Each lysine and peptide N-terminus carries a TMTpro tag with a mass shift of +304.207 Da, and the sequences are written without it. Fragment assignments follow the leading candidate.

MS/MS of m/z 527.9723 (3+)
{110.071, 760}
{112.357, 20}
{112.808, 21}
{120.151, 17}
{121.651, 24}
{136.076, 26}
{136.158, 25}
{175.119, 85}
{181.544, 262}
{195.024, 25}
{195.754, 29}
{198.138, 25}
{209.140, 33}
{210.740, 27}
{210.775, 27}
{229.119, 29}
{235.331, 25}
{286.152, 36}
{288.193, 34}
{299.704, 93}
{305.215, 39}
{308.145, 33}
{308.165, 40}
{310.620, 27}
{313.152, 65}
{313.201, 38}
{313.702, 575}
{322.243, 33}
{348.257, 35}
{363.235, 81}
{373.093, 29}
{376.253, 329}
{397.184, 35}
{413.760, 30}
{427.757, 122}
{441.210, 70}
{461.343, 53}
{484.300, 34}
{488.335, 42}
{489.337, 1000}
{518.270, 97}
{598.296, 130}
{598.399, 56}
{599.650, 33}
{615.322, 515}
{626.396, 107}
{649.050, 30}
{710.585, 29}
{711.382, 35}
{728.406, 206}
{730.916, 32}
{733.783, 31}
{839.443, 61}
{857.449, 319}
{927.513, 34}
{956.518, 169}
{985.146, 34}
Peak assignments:
- y1+ +R, 175.119
- y4+ +SQQ, 518.270
- y5+ +P, 615.322
- y5++, 308.165
- y6+ +L, 728.406
- y7+ +E, 857.449
- y8+ +V, 956.518
- b1+ +A, 376.253
- b2+ +L, 489.337
- b3+ +H, 626.396
- b3++, 313.702
- b4++ +V, 363.235
- b5++ +E, 427.757
- b6++ +L, 484.300
- y2-NH3+, 286.152
- y5-NH3+, 598.296
- y6-NH3+, 711.382
- y7-H2O+, 839.443
- a1+, 348.257
- a2+, 461.343
- a3+, 598.399
- internal-VE, 229.119
- internal-PSQ, 313.152
- internal-PSQQ, 441.210
- H immonium, 110.071
- intact tag, 305.215
Call: ALHVELPSQQR
Match probability: 99%
Other possibilities: none found
Modifications: only the fixed ones
Molecular formula: C63[13C]7H117N19[15N]2O20
Monoisotopic mass: 1580.8959 Da
Error: -0.5 ppm
Backbone bonds with an ion: 8 of 10
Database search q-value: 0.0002
Residues whose order the peaks leave open: S8-Q10

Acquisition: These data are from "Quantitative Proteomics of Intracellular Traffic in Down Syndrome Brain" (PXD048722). The specimen is from Mus musculus. Enzyme used for proteolysis: trypsin. Mass spectrometer: Orbitrap Fusion.